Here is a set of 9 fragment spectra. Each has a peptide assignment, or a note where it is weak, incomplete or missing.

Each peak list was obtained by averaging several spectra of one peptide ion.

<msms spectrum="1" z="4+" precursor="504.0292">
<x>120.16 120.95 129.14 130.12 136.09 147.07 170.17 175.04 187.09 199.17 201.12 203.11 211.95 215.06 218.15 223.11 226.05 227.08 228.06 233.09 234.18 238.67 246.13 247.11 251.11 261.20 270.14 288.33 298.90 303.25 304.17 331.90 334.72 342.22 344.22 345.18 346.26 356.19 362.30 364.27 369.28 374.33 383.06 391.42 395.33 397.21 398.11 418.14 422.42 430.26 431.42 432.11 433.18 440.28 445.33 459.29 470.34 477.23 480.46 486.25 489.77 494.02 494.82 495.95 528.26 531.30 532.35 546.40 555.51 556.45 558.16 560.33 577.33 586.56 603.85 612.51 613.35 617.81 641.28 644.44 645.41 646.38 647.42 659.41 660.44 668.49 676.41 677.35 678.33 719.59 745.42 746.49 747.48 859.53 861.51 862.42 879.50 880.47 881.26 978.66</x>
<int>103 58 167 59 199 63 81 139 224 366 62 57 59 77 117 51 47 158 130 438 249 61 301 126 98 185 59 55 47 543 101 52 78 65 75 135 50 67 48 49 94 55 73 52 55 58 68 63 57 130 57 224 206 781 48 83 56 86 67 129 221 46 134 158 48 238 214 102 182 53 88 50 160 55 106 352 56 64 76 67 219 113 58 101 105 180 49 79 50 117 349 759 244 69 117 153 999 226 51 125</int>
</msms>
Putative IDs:
- IIYSVTINMVPNHLDKR, 99%
Organism: Escherichia coli
Order not fixed by the main ion series: Y3-S4, P11-N12
Fragment ions:
m/z 175.04: y_1
m/z 303.25: y_2
m/z 418.14: y_3
m/z 531.30: y_4
m/z 668.49: y_5
m/z 879.50: y_7
m/z 440.28: y_7(2+)
m/z 978.66: y_8
m/z 489.77: y_8(2+)
m/z 555.51: y_9(2+)
m/z 612.51: y_10(2+)
m/z 719.59: y_12(2+)
m/z 227.08: b_2
m/z 477.23: b_4
m/z 677.35: b_6
m/z 861.51: y_7-H2O
m/z 862.42: y_7-NH3
m/z 459.29: b_4-H2O
m/z 659.41: b_6-H2O
m/z 199.17: a_2
m/z 362.30: a_3
m/z 136.09: immonium Y
m/z 880.47: y_7+i

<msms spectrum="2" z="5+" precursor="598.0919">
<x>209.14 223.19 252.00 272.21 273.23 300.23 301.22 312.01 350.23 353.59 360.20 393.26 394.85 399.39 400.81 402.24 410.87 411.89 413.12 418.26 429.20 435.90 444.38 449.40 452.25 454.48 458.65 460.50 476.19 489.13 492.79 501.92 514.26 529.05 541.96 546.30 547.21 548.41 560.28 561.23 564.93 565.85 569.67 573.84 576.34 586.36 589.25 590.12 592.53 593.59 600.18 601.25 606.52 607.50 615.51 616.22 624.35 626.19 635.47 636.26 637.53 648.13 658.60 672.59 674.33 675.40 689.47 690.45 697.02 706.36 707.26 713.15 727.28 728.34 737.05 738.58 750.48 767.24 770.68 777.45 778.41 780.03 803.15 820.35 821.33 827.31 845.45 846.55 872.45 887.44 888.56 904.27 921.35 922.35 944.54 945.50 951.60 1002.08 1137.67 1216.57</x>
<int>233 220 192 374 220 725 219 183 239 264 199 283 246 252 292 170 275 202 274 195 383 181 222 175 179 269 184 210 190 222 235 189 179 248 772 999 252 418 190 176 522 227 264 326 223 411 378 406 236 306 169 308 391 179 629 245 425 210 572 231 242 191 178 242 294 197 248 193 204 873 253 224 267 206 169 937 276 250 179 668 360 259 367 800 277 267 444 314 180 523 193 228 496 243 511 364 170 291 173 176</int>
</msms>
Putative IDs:
- HAVIHNQSN(deam)GSTYTPLQHIHN(deam)GQGAFR, 90%
- HAVIHN(deam)QSNGSTYTPLQHIHN(deam)GQGAFR, 10%
These differ only in where the modification sits.
Organism: Escherichia coli
Order not fixed by the main ion series: H1-A2, V3-Q7, S8-N9, G10-S11, Y13-T14, P15-Q17, H18-H20, G22-G24, A25-R27
Fragment ions under the best match:
m/z 393.26: y_3
m/z 635.47: y_6
m/z 750.48: y_7
m/z 1137.67: y_10
m/z 738.58: y_13(2+)
m/z 921.35: y_16(2+)
m/z 209.14: b_2
m/z 400.81: b_7(2+)
m/z 501.92: b_9(2+)
m/z 573.84: b_11(2+)
m/z 624.35: b_12(2+)
m/z 444.38: b_8(2+) or y_8(2+)
m/z 887.44: y_8 or b_8

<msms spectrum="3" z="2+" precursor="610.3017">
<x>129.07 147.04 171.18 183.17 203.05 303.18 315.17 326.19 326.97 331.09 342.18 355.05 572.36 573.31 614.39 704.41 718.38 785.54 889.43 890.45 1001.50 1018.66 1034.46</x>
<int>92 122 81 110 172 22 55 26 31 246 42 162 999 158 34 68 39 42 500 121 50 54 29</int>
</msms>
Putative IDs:
- AMQWMPISQK, 90%
Organism: Escherichia coli
Order not fixed by the main ion series: A1-M2, W4-M5, P6-Q9
Fragment ions:
m/z 147.04: y_1
m/z 572.36: y_5
m/z 889.43: y_7
m/z 203.05: b_2
m/z 331.09: b_3
m/z 129.07: y_1-H2O
m/z 303.18: a_3
m/z 573.31: y_5+i
m/z 890.45: y_7+i

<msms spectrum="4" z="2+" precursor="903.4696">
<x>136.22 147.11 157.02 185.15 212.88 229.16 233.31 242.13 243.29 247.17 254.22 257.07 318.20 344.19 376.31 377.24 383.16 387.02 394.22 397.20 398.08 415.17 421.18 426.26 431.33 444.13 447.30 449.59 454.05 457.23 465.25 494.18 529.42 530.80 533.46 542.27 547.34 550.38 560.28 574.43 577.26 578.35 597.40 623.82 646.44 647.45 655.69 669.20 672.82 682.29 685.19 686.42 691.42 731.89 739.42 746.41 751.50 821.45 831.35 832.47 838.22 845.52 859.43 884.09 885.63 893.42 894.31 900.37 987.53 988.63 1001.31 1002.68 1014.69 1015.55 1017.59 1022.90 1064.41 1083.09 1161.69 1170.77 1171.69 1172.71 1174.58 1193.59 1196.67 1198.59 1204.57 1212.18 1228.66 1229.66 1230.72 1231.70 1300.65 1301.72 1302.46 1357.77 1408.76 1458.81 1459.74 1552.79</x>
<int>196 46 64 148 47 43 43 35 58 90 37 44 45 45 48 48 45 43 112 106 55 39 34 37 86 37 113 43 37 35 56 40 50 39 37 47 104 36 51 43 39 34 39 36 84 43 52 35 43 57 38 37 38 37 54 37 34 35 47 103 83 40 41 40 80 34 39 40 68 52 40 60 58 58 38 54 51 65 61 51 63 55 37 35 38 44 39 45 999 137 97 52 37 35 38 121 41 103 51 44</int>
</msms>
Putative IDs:
- IAYTEPEVAWVGLTEK, 99%
Organism: Escherichia coli
Order not fixed by the main ion series: I1-A2, P6-E7, V8-A9, G12-L13, T14-E15
Fragment ions:
m/z 147.11: y_1
m/z 377.24: y_3
m/z 547.34: y_5
m/z 646.44: y_6
m/z 832.47: y_7
m/z 1002.68: y_9
m/z 1228.66: y_11
m/z 1357.77: y_12
m/z 1458.81: y_13
m/z 185.15: b_2
m/z 578.35: b_5
m/z 529.42: y_5-H2O
m/z 838.22: y_15-H2O(2+)
m/z 431.33: b_4-H2O
m/z 560.28: b_5-H2O
m/z 550.38: a_5
m/z 136.22: immonium Y
m/z 1229.66: y_11+i
m/z 1459.74: y_13+i

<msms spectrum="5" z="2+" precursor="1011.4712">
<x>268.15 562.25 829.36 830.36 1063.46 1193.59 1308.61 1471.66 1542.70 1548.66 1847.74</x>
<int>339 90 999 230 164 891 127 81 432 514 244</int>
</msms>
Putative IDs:
- Q(pyro)RPDAYDYAWLADALDR, 99%
Organism: Escherichia coli
Order not fixed by the main ion series: Q1-R2, P3-D4, Y8-A9, W10-D13, A14-D16
Fragment ions:
m/z 1193.59: y_10
m/z 1308.61: y_11
m/z 1471.66: y_12
m/z 1542.70: y_13
m/z 268.15: b_2
m/z 829.36: b_7
m/z 1063.46: b_9
m/z 1548.66: b_13
m/z 1847.74: b_16
m/z 830.36: b_7+i

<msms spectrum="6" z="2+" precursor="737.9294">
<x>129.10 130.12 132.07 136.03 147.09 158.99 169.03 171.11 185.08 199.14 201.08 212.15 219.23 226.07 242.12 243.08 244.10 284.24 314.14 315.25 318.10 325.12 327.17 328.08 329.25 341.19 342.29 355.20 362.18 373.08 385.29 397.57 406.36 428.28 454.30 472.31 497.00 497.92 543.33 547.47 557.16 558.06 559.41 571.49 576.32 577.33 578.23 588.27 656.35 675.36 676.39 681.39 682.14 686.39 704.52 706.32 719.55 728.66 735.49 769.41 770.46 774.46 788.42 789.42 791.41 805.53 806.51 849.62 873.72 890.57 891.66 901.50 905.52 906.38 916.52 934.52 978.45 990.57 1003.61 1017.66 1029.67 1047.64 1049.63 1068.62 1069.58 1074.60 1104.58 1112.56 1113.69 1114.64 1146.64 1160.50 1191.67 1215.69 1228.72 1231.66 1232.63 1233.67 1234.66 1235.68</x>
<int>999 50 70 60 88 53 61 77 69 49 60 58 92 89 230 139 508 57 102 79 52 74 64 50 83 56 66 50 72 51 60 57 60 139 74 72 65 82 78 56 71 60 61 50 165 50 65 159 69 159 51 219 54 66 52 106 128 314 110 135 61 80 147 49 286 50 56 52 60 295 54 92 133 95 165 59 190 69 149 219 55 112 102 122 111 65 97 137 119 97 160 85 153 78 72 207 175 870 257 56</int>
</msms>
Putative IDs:
- LKSETFILDLAPK, 99%
Organism: Escherichia coli
Order not fixed by the main ion series: none
Fragment ions:
m/z 147.09: y_1
m/z 244.10: y_2
m/z 428.28: y_4
m/z 543.33: y_5
m/z 656.35: y_6
m/z 769.41: y_7
m/z 385.29: y_7(2+)
m/z 916.52: y_8
m/z 1017.66: y_9
m/z 1146.64: y_10
m/z 1233.67: y_11
m/z 681.39: y_12(2+)
m/z 242.12: b_2
m/z 329.25: b_3
m/z 559.41: b_5
m/z 706.32: b_6
m/z 1047.64: b_9
m/z 1160.50: b_10
m/z 1231.66: b_11
m/z 129.10: y_1-H2O
m/z 226.07: y_2-H2O
m/z 1215.69: y_11-H2O
m/z 791.41: a_7
m/z 728.66: precursor-H2O(2+)
m/z 770.46: y_7+i
m/z 1232.63: b_11+i
m/z 1234.66: y_11+i

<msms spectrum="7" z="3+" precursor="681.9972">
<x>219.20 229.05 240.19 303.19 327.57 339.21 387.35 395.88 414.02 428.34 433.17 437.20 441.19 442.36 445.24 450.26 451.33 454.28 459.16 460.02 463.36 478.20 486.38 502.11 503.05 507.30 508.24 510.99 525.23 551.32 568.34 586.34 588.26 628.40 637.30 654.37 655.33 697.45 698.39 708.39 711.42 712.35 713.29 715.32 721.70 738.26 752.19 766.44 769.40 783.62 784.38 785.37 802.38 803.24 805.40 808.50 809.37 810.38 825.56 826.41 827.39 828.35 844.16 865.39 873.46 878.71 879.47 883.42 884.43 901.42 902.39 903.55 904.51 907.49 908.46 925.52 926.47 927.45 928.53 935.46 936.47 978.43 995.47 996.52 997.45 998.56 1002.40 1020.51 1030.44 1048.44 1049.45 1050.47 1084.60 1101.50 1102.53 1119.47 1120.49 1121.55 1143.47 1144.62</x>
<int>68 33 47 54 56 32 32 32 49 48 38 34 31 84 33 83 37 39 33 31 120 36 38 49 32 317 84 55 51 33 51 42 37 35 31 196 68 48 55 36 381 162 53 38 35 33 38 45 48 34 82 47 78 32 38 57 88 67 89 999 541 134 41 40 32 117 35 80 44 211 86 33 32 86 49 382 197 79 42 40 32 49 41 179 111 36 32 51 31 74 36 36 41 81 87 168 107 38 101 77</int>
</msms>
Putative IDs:
- EKNN(deam)VESVFAVN(deam)GFGFAGR, 50%
- EKN(deam)NVESVFAVN(deam)GFGFAGR, 45%
These differ only in where the modification sits.
Organism: Escherichia coli
Fragment ions under the best match:
m/z 303.19: y_3
m/z 450.26: y_4
m/z 507.30: y_5
m/z 654.37: y_6
m/z 711.42: y_7
m/z 826.41: y_8
m/z 925.52: y_9
m/z 463.36: y_9(2+)
m/z 996.52: y_10
m/z 1143.47: y_11
m/z 586.34: b_5
m/z 715.32: b_6
m/z 802.38: b_7
m/z 901.42: b_8
m/z 1048.44: b_9
m/z 1119.47: b_10
m/z 769.40: b_14(2+)
m/z 935.46: b_18(2+)
m/z 637.30: y_6-NH3
m/z 809.37: y_8-NH3
m/z 240.19: b_2-H2O
m/z 568.34: b_5-H2O
m/z 784.38: b_7-H2O
m/z 883.42: b_8-H2O
m/z 1101.50: b_10-H2O
m/z 1102.53: b_10-NH3
m/z 508.24: y_5+i
m/z 655.33: y_6+i
m/z 712.35: y_7+i
m/z 803.24: b_7+i
m/z 827.39: y_8+i
m/z 902.39: b_8+i
m/z 926.47: y_9+i
m/z 997.45: y_10+i
m/z 1049.45: b_9+i
m/z 1120.49: b_10+i
m/z 1144.62: y_11+i

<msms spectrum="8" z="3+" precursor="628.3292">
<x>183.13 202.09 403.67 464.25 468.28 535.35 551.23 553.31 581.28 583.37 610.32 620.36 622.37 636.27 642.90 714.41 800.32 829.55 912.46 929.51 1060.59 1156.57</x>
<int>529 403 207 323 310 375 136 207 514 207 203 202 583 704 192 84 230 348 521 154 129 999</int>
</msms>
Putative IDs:
- QVGSNIKPFLYTAAMDK, 90%
Organism: Escherichia coli
Order not fixed by the main ion series: Q1-G3, S4-I6, P8-F9, L10-Y11, A14-K17
Fragment ions:
m/z 464.25: y_4
m/z 535.35: y_5
m/z 636.27: y_6
m/z 912.46: y_8
m/z 1156.57: y_10
m/z 642.90: y_11(2+)
m/z 800.32: y_14(2+)
m/z 468.28: b_5-H2O
m/z 581.28: b_6-H2O
m/z 403.67: b_8-H2O(2+)
m/z 622.37: precursor-H2O(3+)

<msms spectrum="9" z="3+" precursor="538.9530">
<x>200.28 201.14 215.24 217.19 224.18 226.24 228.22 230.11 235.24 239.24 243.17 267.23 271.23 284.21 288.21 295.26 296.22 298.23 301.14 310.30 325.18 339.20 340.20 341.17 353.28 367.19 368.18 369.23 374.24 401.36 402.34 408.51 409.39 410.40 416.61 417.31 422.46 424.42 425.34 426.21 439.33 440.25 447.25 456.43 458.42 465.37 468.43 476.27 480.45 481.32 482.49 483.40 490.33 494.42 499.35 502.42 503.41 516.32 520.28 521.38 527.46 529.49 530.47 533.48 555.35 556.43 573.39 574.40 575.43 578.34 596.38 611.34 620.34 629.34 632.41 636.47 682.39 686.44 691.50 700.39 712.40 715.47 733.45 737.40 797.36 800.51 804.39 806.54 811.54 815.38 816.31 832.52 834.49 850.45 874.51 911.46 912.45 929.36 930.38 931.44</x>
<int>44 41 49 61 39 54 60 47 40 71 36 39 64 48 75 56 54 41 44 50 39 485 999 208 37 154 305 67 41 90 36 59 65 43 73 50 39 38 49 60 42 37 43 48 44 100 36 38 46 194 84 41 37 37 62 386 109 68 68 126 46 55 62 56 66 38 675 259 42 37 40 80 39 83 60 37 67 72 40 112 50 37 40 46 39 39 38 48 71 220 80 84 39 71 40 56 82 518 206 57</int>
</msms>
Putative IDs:
- EDRDIADNIATILR, 99%
Organism: Escherichia coli
Order not fixed by the main ion series: E1-D4, L13-R14
Fragment ions:
m/z 288.21: y_2
m/z 401.36: y_3
m/z 502.42: y_4
m/z 573.39: y_5
m/z 800.51: y_7
m/z 516.32: b_4
m/z 629.34: b_5
m/z 700.39: b_6
m/z 815.38: b_7
m/z 929.36: b_8
m/z 465.37: b_8(2+)
m/z 611.34: b_5-H2O
m/z 682.39: b_6-H2O
m/z 912.45: b_8-NH3
m/z 503.41: y_4+i
m/z 574.40: y_5+i
m/z 816.31: b_7+i
m/z 930.38: b_8+i

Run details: Species sampled: Escherichia coli. MS/MS fragmentation: HCD. Fragments were measured at unit resolution, so match them within 0.5 m/z.